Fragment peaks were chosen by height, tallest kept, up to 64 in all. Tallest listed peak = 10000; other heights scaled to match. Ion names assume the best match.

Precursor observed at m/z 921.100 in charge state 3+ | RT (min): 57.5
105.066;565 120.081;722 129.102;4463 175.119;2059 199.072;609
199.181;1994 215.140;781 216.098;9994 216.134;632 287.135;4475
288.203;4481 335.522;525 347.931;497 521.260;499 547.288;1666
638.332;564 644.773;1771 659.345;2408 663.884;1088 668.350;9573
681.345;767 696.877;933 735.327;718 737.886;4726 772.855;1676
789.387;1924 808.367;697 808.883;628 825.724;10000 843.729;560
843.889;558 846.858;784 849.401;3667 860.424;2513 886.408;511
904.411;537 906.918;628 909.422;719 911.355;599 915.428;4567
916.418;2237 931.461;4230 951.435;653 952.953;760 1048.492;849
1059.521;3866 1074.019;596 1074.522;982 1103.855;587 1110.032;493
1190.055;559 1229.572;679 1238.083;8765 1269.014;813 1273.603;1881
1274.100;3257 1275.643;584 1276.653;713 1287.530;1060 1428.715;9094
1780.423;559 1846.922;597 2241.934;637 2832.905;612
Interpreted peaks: y1 +R 175.119, y6 789.387, y7 +A 860.424, y8 +A 931.461, y9 +Q 1059.521, y12++ +SSK 681.345, y13++ +L 737.886, y17++ 952.953, y19++ +NK 1074.019, y22++ +PC[Carbamidomethyl]A 1238.083, y22+++ 825.724, y23++ +A 1273.603, y23+++ 849.401, b2 +SQ 216.098, b3 +A 287.135, b12 1287.530, b18++ 951.435, y9-H2O++ 521.260, y22-NH3++ 1229.572, b2-NH3 199.072, b14-H2O++ 735.327, b17-H2O++ 906.918, parent-NH3+++ 915.428, internal SK 216.134, y19++ iso1 1074.522, y23++ iso1 1274.100
Peptide candidates:
- SQAPC[Carbamidomethyl]ANKDEADLSSKQAAEEVWAR - probable, 90%
Modifications: carbamidomethylation on C5
Chemical formula: C114H181N35O43S
Share of listed intensity explained: 56%
Bond coverage: 11 of 24
Organism: Homo sapiens
Neutral mass: 2760.278 Da
Order not shown by the fragments: S1-Q2, P4-A6, N7-K8, D9-D12, S14-K16, E20-A24

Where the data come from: The sample material stems from Homo sapiens. Conditions of this sample: strain: K562; material: nuclear fraction; extract: total protein; method: nanoLC-MS/MS Q Exactive Plus, data-dependent. Proteolysis was carried out with trypsin. Peptide fragmentation: HCD.